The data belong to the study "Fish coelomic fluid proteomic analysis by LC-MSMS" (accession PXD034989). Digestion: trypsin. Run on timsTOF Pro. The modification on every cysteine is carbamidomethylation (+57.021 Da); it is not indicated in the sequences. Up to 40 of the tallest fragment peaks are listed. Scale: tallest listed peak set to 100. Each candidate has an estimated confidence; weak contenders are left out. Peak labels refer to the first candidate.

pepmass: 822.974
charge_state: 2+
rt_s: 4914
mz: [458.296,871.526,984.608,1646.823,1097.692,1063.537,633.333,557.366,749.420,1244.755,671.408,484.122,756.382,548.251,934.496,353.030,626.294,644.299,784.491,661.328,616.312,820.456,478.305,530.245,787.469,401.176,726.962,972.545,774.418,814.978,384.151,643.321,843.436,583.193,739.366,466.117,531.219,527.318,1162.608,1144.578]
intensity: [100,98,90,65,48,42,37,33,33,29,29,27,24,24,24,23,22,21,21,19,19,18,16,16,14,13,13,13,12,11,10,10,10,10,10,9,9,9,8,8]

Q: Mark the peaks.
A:
* 458.296 = y4
* 557.366 = y5 +V
* 671.408 = y6 +N
* 784.491 = y7 +L
* 871.526 = y8 +S
* 984.608 = y9 +I
* 1097.692 = y10 +L
* 1244.755 = y11 +F
* 401.176 = b4
* 548.251 = b5 +F
* 661.328 = b6 +L
* 774.418 = b7 +I
* 384.151 = b4-NH3
* 531.219 = b5-NH3
* 643.321 = b6-H2O
* 644.299 = b6-NH3
* 843.436 = b8-H2O
* 633.333 = a6

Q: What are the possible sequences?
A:
1. NTGQFLISLNVPITK, probability 99%

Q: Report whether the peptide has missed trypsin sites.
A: Count: 0.